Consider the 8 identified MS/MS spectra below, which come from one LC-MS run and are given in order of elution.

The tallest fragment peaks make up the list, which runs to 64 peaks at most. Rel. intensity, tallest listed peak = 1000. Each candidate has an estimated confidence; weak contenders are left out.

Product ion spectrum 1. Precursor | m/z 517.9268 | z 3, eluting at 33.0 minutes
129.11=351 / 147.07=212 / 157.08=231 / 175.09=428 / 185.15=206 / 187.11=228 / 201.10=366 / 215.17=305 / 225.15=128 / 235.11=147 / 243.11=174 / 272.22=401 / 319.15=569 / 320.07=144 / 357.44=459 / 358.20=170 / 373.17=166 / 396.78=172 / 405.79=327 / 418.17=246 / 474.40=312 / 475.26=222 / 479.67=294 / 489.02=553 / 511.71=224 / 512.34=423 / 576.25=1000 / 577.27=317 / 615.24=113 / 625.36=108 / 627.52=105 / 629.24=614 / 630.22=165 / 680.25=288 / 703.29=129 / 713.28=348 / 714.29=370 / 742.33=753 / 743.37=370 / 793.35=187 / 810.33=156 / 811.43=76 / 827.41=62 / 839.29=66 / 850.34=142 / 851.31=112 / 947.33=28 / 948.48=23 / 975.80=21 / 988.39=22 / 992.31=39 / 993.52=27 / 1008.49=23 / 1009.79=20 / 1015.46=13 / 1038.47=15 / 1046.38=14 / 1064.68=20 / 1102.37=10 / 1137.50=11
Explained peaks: 175.09 = y1; 576.25 = y4; 713.28 = y5; 810.33 = y6; 405.79 = y6 2+; 1038.47 = y8; 629.24 = b5; 742.33 = b6; 839.29 = b7; 625.36 = b10 2+; 157.08 = y1-H2O; 793.35 = y6-NH3; 396.78 = y6-H2O 2+; 680.25 = b11-H2O 2+; 201.10 = a2; 479.67 = b8-H2O 2+ or y11 3+; 489.02 = b8 2+ or y3; 577.27 = y4 isotope; 630.22 = b5 isotope; 743.37 = b6 isotope; 811.43 = y6 isotope
Top hit: DLERDLPHSWQR
Match confidence: secure, 99%
Could also be: n/a

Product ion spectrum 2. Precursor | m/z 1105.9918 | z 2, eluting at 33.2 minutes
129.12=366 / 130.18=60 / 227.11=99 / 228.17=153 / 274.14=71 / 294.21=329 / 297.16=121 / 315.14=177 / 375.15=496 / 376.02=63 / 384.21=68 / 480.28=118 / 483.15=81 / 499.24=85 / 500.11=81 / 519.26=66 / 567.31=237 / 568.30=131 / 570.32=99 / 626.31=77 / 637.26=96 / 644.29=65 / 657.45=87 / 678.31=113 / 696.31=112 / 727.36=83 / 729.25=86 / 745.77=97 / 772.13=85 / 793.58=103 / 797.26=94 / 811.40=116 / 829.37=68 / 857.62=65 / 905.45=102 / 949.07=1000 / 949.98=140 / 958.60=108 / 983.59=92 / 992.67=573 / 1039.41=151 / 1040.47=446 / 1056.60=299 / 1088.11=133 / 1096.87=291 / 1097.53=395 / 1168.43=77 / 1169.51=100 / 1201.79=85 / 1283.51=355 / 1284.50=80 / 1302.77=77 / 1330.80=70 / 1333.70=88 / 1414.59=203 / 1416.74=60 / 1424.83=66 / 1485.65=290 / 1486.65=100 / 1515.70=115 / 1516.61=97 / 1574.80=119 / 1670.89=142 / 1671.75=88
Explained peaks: 294.21 = y2; 480.28 = y4; 567.31 = y5; 696.31 = y6; 811.40 = y7; 1039.41 = y9; 1168.43 = y10; 1283.51 = y11; 1414.59 = y12; 1485.65 = y13; 1670.89 = y15; 949.07 = y17 2+; 992.67 = y18 2+; 1056.60 = y19 2+; 228.17 = b2; 315.14 = b3; 1515.70 = b14; 129.12 = y1-H2O; 678.31 = y6-H2O; 983.59 = y18-H2O 2+; 297.16 = b3-H2O; 384.21 = a4; 570.32 = a6; 1096.87 = p-H2O 2+; 1284.50 = y11 isotope; 1486.65 = y13 isotope; 1516.61 = b14 isotope; 1671.75 = y15 isotope
Top hit: VKSPEGQAMDEEVDESGEFK
Match confidence: secure, 99%
Could also be: n/a

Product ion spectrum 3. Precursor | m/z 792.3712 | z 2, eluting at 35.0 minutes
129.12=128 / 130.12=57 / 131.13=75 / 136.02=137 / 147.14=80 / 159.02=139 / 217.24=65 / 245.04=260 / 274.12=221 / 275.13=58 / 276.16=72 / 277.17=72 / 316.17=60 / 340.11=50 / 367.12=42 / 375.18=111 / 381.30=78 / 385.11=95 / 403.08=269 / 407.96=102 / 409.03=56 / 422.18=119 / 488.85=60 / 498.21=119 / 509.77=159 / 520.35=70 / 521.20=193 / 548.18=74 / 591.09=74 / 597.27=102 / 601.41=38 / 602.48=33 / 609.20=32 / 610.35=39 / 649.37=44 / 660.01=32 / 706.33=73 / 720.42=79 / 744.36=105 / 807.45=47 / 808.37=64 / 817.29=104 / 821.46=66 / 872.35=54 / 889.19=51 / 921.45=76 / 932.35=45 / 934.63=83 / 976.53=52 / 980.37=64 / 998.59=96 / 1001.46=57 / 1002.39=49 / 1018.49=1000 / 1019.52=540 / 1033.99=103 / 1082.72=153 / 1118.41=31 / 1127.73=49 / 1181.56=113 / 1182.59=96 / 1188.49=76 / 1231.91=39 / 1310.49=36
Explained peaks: 147.14 = y1; 275.13 = y2; 422.18 = y3; 521.20 = y4; 649.37 = y5; 720.42 = y6; 807.45 = y7; 921.45 = y8; 1018.49 = y9; 509.77 = y9 2+; 1181.56 = y10; 1310.49 = y11; 159.02 = b2; 274.12 = b3; 403.08 = b4; 129.12 = y1-H2O; 1001.46 = y9-NH3; 385.11 = b4-H2O; 548.18 = b5-H2O; 131.13 = a2; 375.18 = a4; 136.02 = imm. Y; 1019.52 = y9 isotope; 1182.59 = y10 isotope
Top hit: SADEYPNSAQVFQK
Match confidence: secure, 99%
Could also be: n/a

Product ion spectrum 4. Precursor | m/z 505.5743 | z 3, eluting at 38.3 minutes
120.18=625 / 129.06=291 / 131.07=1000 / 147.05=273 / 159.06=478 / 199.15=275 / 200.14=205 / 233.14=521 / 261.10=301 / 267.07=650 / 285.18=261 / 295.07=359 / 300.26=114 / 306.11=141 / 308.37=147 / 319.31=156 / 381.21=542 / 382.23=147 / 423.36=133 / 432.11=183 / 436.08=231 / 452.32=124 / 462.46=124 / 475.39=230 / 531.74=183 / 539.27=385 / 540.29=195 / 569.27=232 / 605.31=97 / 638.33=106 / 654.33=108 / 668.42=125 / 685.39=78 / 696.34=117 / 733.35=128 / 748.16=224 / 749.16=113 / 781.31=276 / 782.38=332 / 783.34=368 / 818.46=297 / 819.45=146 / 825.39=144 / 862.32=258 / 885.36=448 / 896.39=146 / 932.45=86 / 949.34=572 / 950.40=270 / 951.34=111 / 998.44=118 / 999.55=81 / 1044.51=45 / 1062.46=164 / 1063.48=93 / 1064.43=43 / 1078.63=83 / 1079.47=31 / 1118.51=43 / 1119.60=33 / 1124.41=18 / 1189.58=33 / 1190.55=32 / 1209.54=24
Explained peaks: 147.05 = y1; 381.21 = y3; 748.16 = y6; 862.32 = y7; 432.11 = y7 2+; 949.34 = y8; 475.39 = y8 2+; 1062.46 = y9; 531.74 = y9 2+; 1209.54 = y10; 605.31 = y10 2+; 159.06 = b2; 306.11 = b3; 129.06 = y1-H2O; 267.07 = y2-NH3; 1044.51 = y9-H2O; 131.07 = a2; 120.18 = imm. F; 382.23 = y3 isotope; 749.16 = y6 isotope; 950.40 = y8 isotope; 1063.48 = y9 isotope
Top hit: SAFFLSNGM[Oxidation]YPHK
Match confidence: secure, 99%
Could also be: n/a

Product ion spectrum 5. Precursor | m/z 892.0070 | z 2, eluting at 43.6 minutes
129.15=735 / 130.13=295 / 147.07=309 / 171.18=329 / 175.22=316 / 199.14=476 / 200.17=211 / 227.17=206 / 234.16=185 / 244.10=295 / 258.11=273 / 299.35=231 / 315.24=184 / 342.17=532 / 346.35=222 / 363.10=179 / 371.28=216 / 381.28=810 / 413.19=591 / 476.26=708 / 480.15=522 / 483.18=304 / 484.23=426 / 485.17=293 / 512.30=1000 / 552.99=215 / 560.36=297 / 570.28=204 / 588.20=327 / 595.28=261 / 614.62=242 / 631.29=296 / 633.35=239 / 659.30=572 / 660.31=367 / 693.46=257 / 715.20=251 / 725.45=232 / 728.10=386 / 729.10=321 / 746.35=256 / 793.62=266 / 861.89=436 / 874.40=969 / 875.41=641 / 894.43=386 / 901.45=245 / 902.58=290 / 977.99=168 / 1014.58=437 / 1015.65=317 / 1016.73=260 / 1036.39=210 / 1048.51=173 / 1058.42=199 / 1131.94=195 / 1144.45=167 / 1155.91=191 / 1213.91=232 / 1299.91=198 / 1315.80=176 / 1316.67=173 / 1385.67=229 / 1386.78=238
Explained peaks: 147.07 = y1; 346.35 = y3; 901.45 = y9; 1014.58 = y10; 1385.67 = y14; 693.46 = y14 2+; 199.14 = b2; 129.15 = y1-H2O; 258.11 = y2-NH3; 381.28 = b4-NH3; 171.18 = a2; 1015.65 = y10 isotope; 1386.78 = y14 isotope
Top hit: VVAQSGNIIAGIANEAKK
Match confidence: probable, 90%
Could also be: n/a

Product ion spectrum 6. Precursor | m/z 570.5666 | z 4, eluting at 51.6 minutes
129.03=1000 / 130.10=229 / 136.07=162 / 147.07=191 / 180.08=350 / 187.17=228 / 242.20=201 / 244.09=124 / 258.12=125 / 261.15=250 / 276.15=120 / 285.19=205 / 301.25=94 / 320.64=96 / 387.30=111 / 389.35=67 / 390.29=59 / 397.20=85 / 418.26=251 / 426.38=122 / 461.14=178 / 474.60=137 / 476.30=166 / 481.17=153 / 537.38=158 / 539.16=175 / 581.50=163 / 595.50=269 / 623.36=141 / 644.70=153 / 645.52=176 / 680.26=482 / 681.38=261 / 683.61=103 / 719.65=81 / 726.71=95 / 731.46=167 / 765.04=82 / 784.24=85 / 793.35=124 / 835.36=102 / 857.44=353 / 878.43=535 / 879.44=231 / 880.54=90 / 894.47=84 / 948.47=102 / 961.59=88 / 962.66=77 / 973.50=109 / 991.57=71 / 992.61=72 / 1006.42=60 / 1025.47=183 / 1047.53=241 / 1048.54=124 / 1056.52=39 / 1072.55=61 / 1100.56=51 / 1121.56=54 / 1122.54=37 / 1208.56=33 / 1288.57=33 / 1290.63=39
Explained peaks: 147.07 = y1; 276.15 = y2; 389.35 = y3; 476.30 = y4; 623.36 = y5; 680.26 = y6; 793.35 = y7; 894.47 = y8; 991.57 = y9; 878.43 = y16 2+; 242.20 = b2; 961.59 = b9; 539.16 = b10 2+; 1288.57 = b12; 644.70 = b12 2+; 129.03 = y1-H2O; 258.12 = y2-H2O; 973.50 = y9-H2O; 1072.55 = y10-H2O; 397.20 = y7 2+ or b11 3+; 595.50 = b11 2+ or b6; 681.38 = y6 isotope
Top hit: LKPANAQTHDIVPTIGFSIEK
Match confidence: secure, 99%
Could also be: n/a

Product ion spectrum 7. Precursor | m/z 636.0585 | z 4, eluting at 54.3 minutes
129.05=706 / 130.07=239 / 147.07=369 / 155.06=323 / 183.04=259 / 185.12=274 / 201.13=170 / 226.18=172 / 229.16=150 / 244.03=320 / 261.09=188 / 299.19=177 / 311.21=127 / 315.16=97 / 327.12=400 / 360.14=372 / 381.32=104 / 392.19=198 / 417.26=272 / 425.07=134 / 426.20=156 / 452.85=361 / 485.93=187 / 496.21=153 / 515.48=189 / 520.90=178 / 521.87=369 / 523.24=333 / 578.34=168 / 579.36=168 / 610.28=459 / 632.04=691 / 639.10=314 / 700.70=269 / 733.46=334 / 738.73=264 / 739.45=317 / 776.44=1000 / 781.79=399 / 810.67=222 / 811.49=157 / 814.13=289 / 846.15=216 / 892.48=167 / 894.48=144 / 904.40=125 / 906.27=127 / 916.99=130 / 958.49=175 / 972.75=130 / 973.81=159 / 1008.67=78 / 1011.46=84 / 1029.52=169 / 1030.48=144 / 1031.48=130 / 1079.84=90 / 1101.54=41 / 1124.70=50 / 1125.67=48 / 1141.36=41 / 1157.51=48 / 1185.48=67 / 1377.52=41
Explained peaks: 147.07 = y1; 261.09 = y2; 392.19 = y3; 892.48 = y8; 1029.52 = y9; 515.48 = y9 2+; 1157.51 = y10; 810.67 = y14 2+; 846.15 = y15 2+; 639.10 = y17 3+; 700.70 = y19 3+; 738.73 = y20 3+; 781.79 = y22 3+; 1141.36 = b22 2+; 1011.46 = y9-H2O; 183.04 = b2-NH3; 311.21 = b4-NH3; 425.07 = b5-H2O; 496.21 = b6-H2O; 904.40 = b10-H2O; 229.16 = a3; 894.48 = a10; 129.05 = y1-H2O or b3 2+; 426.20 = b5-NH3 or b9 2+; 610.28 = y16 3+ or b7-NH3
Top hit: QAGADALSHAVAEYQHQATTVMNK
Match confidence: secure, 99%
Could also be: n/a

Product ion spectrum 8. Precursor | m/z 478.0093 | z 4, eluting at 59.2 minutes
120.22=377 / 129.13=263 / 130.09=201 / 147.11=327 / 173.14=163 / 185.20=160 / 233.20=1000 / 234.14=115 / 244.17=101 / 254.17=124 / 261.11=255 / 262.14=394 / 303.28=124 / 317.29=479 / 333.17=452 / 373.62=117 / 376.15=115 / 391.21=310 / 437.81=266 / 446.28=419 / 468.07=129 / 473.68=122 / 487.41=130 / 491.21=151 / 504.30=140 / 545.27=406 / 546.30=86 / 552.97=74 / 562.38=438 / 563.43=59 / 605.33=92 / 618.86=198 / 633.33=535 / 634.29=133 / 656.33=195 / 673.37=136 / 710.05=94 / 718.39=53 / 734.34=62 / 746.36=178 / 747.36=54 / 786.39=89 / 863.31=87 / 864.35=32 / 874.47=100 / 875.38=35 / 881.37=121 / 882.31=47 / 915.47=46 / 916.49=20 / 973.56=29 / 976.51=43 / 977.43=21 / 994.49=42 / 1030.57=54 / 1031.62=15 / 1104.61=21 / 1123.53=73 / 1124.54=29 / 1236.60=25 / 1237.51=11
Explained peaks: 147.11 = y1; 262.14 = y2; 333.17 = y3; 446.28 = y4; 545.27 = y5; 673.37 = y6; 786.39 = y7; 915.47 = y8; 710.05 = y12 2+; 261.11 = b2; 376.15 = b3; 491.21 = b4; 994.49 = b8; 1123.53 = b9; 562.38 = b9 2+; 1236.60 = b10; 618.86 = b10 2+; 129.13 = y1-H2O; 244.17 = y2-H2O; 656.33 = y6-NH3; 863.31 = b7-H2O; 976.51 = b8-H2O; 233.20 = a2; 881.37 = b7 or y15 2+; 120.22 = imm. F; 546.30 = y5 isotope; 916.49 = y8 isotope; 1124.54 = b9 isotope; 1237.51 = b10 isotope
Top hit: FIDDPRHIEIQVLADK
Match confidence: secure, 99%
Could also be: n/a

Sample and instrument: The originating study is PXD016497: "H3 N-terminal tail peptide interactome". Sample species: Xenopus laevis. Streptavidin beads carrying biotinylated H3.3 tail peptides incubated with interphase or mitotic egg extracts, washed, on-bead trypsin/LysC digestion, C18 StageTip desalting; RSLCnano nanoLC coupled to an Orbitrap Fusion Tribrid; Sequest HF search (Proteome Discoverer). Sample conditions: material: egg extract; extract: biotinylated H3.3 N-terminal tail peptide pull-down, streptavidin beads. Protease for the digest: trypsin. Dissociation method: HCD. Low-resolution MS/MS; allow 0.5 m/z on fragment masses.